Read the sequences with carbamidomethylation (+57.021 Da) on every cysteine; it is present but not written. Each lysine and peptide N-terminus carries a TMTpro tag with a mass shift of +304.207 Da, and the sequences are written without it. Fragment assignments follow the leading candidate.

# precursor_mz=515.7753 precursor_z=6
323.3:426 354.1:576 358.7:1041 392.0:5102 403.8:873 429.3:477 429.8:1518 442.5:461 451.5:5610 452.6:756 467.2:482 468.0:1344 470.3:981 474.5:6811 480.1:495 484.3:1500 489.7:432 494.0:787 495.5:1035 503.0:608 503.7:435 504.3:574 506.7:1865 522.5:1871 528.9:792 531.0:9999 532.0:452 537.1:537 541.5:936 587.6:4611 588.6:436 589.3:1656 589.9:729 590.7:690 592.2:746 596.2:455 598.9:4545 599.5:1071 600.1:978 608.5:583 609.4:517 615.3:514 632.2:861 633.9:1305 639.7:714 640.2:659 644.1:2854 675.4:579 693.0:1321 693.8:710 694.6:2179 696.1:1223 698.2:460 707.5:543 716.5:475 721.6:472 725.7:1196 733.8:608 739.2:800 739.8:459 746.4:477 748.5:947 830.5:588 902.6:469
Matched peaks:
- y1 +K, 451.5
- y2 +A, 522.5
- y4 +GQ, 707.5
- y5 2+ +V, 403.8
- y6 2+ +Q, 468.0
- y7 2+ +F, 541.5
- y8 2+ +D, 598.9
- y13 2+, 902.6
- b4, 746.4
- b6 2+ +EN, 495.5
- b7 2+ +A, 531.0
- b8 2+ +I, 587.6
- b9 2+ +I, 644.1
- b10 2+ +Y, 725.7
- y1 iso1, 452.6
Shortlist:
* TSRPENAIIYSNNEDFQVGQAK (prob. 0.99)
Formula: C122[13C]14H215N33[15N]4O44 | Backbone bonds with an ion: 13 of 21 | Species: Mus musculus | Measured neutral mass: 3088.608 Da

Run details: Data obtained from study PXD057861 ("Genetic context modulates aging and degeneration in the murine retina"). Derived from Mus musculus. The proteins were cleaved with trypsin. Setup: Orbitrap Eclipse, CID. The fragment scans are low resolution (about ±0.5 m/z).